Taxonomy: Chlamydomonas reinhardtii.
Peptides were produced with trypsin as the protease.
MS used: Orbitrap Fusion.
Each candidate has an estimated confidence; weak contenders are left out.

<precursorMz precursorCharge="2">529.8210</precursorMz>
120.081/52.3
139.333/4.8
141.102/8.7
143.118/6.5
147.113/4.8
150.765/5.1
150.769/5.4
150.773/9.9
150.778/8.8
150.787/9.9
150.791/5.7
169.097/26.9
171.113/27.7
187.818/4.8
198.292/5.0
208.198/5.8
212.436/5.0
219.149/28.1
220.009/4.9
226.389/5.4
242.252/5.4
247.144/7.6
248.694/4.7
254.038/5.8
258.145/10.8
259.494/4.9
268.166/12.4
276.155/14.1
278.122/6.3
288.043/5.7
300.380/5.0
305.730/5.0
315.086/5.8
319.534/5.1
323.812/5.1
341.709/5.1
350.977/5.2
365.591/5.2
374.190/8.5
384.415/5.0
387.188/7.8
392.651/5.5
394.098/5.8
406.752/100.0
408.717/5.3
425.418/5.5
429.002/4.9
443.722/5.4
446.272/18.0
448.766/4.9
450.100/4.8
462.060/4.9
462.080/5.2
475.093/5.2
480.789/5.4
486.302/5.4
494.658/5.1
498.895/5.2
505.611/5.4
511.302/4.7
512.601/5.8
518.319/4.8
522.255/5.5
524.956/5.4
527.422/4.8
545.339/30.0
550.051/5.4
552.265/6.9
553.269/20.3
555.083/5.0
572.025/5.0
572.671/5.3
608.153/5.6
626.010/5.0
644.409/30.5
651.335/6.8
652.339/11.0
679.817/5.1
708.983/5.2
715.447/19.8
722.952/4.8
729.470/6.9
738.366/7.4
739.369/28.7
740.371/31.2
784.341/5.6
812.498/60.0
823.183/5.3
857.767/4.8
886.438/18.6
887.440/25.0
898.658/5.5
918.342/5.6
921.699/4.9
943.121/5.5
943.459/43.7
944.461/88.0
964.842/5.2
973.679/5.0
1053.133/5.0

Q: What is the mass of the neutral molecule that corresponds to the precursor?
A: The m/z less the proton mass (1.00728), all multiplied by 2, is 1057.627 Da.

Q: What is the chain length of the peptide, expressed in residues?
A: Number of residues: 10.

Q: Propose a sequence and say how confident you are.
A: VFPAVVALSR (almost certain)

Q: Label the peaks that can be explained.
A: y4 at 446.27 | y5 at 545.34 | y6 at 644.41 | y7 at 715.45 | y8 at 812.50 | y8++ at 406.75 | b2 at 247.14 | a2 at 219.15 | internal PAV at 268.17 | imm(F) at 120.08